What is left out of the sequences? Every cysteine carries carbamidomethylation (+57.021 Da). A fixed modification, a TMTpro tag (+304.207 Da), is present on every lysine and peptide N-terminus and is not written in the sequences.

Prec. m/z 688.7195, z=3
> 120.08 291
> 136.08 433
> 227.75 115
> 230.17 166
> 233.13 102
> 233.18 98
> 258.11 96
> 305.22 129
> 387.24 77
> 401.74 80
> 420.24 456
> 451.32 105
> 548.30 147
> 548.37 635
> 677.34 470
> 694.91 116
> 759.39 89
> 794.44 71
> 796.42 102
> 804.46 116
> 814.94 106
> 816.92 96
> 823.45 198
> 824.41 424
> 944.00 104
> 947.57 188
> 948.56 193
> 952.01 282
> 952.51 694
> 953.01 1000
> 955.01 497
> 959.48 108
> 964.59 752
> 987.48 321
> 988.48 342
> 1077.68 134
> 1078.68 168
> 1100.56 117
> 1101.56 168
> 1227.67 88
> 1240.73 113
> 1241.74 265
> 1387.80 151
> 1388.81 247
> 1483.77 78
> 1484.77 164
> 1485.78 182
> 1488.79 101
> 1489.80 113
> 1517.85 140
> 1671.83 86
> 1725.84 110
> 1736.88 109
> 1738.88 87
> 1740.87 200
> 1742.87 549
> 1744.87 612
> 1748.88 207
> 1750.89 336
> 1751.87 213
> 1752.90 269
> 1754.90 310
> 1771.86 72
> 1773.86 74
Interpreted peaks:
ion	m/z
y1+ +K	451.32
y2+ +P	548.37
y5+ +PYR	964.59
y6+ +I	1077.68
y7+ +Y	1240.73
y8+ +F	1387.80
b1+ +D	420.24
b2+ +Q	548.30
b3+ +E	677.34
b4+ +F	824.41
b5+ +Y	987.48
b6+ +I	1100.56
a4+	796.42
a5+	959.48
imm F	120.08
imm Y	136.08
tag ion	305.22
b5+ M+1	988.48
y6+ M+1	1078.68
y8+ M+1	1388.81
First choice: DQEFYIPYRPK
Match probability: 0.99
Modified residues: only the fixed ones
Formula: C85[13C]14H148N18[15N]4O25
Theoretical neutral mass: 2063.1337 Da
Cleavages seen: 8 of 10
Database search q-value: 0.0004
Source protein: ATP-dependent RNA helicase DDX54 (DDX54, Q8TDD1)
Taxon: Homo sapiens
Neutral mass: 2063.137 Da

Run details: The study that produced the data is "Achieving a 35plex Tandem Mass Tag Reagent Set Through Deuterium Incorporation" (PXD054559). Origin (species): Homo sapiens. The sample: material: cells. The enzyme used for digestion was trypsin. The experiment used HCD for fragmentation.